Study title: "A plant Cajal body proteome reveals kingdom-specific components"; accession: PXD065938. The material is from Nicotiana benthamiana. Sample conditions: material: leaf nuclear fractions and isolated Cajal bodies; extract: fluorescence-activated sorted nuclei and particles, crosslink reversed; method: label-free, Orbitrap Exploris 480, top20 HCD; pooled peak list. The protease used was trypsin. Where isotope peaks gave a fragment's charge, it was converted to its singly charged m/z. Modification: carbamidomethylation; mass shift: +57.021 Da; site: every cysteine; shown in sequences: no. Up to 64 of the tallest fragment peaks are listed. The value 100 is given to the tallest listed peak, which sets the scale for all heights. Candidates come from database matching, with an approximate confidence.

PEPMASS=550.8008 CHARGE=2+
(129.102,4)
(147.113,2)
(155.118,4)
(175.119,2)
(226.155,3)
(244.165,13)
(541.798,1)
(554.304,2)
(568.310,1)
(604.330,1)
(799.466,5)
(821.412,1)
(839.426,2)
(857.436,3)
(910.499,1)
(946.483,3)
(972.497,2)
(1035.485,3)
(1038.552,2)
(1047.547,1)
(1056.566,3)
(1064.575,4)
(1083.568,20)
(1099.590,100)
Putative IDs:
#1 [Delta:H(2)C(2)]-KGDAVASTTPK (confidence 0.85)
Matched intensity: 21% | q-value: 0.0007 | Observed mass: 1099.587 Da | Stretches of unproven order: G2-V5, S7-T9
Peak labels: y1-18 at 129.102, y1 at 147.113, b1 at 155.118, y2-18 at 226.155, y2 at 244.165, precursor-18(2+) at 541.798, b6 at 568.310, y6 at 604.330, b9-18 at 839.426, b9 at 857.436, y10 at 946.483